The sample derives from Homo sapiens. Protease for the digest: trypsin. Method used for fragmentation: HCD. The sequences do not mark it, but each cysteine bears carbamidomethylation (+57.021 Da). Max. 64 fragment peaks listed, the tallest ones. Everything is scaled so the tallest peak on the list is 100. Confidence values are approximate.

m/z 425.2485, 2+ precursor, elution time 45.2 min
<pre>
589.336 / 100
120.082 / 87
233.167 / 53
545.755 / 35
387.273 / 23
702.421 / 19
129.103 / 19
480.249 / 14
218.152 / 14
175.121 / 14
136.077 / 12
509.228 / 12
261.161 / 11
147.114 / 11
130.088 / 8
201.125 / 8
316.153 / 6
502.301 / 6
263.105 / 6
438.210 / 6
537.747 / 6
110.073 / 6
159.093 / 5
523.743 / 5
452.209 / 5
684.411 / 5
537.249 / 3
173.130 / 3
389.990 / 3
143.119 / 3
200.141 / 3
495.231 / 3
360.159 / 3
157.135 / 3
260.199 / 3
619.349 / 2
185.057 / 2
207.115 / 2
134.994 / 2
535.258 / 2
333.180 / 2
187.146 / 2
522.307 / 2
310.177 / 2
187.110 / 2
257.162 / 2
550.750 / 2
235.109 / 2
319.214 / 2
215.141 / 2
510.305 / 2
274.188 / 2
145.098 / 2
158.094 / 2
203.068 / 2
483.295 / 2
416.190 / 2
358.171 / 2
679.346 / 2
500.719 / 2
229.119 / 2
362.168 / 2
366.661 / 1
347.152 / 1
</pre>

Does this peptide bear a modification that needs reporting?
No modifications to list.

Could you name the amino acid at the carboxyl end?
Arginine, written R.

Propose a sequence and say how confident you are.
FLSDIVR
Match confidence: 0.99
Also possible: none found

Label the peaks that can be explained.
120.082 → imm(F)
158.094 → y(1)-NH3+
173.130 → int. LS-CO
175.121 → y(1)+
185.057 → int. SD-H2O
201.125 → int. LS
203.068 → int. SD
229.119 → int. DI
233.167 → a(2)+
257.162 → y(2)-NH3+
261.161 → b(2)+
274.188 → y(2)+
316.153 → int. LSD
387.273 → y(3)+
502.301 → y(4)+
589.336 → y(5)+
684.411 → y(6)-H2O+
702.421 → y(6)+